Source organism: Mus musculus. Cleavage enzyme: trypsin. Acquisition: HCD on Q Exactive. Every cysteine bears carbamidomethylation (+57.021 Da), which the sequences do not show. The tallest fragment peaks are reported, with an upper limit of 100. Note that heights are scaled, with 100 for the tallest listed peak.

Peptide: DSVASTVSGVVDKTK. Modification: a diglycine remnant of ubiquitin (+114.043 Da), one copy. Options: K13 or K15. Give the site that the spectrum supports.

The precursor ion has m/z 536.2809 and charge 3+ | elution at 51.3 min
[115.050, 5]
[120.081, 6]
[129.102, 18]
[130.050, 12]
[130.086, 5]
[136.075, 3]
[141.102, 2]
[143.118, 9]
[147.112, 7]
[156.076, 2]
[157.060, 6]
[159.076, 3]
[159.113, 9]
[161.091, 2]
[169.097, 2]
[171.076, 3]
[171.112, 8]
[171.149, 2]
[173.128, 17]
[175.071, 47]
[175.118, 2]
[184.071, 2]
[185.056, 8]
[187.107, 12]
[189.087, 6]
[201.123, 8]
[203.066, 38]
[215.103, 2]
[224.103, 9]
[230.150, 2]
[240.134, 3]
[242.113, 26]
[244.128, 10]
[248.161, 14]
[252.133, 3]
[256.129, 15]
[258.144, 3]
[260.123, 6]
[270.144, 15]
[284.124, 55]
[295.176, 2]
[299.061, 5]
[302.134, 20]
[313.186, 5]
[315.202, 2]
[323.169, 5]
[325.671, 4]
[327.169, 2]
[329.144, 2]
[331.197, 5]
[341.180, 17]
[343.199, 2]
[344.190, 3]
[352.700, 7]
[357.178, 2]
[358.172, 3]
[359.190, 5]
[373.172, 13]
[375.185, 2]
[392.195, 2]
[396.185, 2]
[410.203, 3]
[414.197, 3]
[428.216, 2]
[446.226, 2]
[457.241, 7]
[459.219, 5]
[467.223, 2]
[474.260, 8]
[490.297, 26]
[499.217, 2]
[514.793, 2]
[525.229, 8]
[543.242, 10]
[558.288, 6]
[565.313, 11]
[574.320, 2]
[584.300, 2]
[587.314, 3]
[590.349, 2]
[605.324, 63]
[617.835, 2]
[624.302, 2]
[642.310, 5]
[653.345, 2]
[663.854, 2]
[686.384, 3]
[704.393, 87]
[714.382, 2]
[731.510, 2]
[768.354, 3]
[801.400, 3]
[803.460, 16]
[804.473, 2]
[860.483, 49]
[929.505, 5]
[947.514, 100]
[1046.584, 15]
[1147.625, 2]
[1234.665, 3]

Agreement with y1 at 147.112 and y2 at 248.161 is found for K13 but not for K15. The modification is located at K13, i.e. DSVASTVSGVVDK[GG]TK.

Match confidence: very strong
Ion assignments: {"y1-H2O": 129.102, "y1-NH3": 130.086, "int. VA-CO": 143.118, "y1": 147.112, "int. AS": 159.076, "int. SV-CO": 159.113, "int. ST-CO": 161.091, "int. SV-H2O": 169.097, "int. ST-H2O": 171.076, "int. VA": 171.112, "int. TV-CO": 173.128, "a2": 175.071, "b2-H2O": 185.056, "int. SV": 187.107, "int. ST": 189.087, "int. TV": 201.123, "b2": 203.066, "int. VD": 215.103, "y2-H2O": 230.150, "int. SVA-H2O": 240.134, "int. AST-H2O": 242.113, "int. VSG": 244.128, "y2": 248.161, "int. SVA": 258.144, "int. AST": 260.123, "b3-H2O": 284.124, "b3": 302.134, "int. VSGV": 343.199, "y5-NH3++": 344.190, "y5++": 352.700, "int. DK[GG]": 358.172, "int. VAST": 359.190, "b4": 373.172, "int. STVS": 375.185, "int. VDK[GG]": 457.241, "int. DK[GG]T": 459.219, "y8++": 474.260, "y3": 490.297, "y9-H2O++": 514.793, "b6-H2O": 543.242, "int. VDK[GG]T": 558.288, "y10-H2O++": 565.313, "y10++": 574.320, "y4-H2O": 587.314, "y4": 605.324, "y11++": 617.835, "b7-H2O": 642.310, "y5-H2O": 686.384, "y5": 704.393, "y6": 803.460, "y7": 860.483, "y8-H2O": 929.505, "y8": 947.514, "y9": 1046.584, "y10": 1147.625, "y11": 1234.665}